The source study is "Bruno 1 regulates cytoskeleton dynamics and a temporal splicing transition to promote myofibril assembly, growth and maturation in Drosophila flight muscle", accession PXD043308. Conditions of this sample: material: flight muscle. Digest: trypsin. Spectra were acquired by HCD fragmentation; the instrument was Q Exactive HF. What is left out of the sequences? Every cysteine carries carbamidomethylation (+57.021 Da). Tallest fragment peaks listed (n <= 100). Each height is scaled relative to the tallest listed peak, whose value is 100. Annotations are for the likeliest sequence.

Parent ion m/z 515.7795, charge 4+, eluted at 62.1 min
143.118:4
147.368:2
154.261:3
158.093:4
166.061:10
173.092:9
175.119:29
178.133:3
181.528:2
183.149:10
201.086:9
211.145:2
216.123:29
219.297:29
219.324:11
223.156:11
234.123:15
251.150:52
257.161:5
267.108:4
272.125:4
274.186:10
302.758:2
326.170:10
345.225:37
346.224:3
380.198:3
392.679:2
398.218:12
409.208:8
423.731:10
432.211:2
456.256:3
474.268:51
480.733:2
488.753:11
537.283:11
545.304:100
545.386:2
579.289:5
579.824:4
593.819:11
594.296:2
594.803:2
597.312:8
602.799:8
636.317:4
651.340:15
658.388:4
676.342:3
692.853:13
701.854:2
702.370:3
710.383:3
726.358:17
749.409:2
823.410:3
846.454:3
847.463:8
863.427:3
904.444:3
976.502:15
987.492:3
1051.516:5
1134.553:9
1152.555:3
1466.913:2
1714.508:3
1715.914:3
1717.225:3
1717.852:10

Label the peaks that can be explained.
158.093 = y1-NH3, 173.092 = int(AE-CO), 175.119 = y1, 183.149 = int(PI-CO), 201.086 = int(AE), 211.145 = int(PI), 223.156 = a2, 251.150 = b2, 257.161 = y2-NH3, 267.108 = int(HE), 272.125 = int(AEA), 274.186 = y2, 326.170 = b8+++, 345.225 = y3, 398.218 = b3, 456.256 = y4-H2O, 474.268 = y4, 488.753 = b8++, 537.283 = b9++, 545.304 = y5, 593.819 = b10++, 597.312 = b5, 651.340 = b11++, 658.388 = y6, 692.853 = b12-H2O++, 701.854 = b12++, 749.409 = b13-H2O++, 847.463 = b7, 976.502 = b8

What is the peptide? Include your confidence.
LHFAQLHEPIDTLAEAVR
Reliability: confident

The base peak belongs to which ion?
m/z 545.304, ion y5, the last 5 residues (AEAVR), charge 1+.

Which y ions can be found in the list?
y1, y2, y3, y4, y5 and y6.

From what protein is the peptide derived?
Malic enzyme (Men, Q9NIW2), residues 557 to 574; the same sequence is also encoded elsewhere (other genes: 7).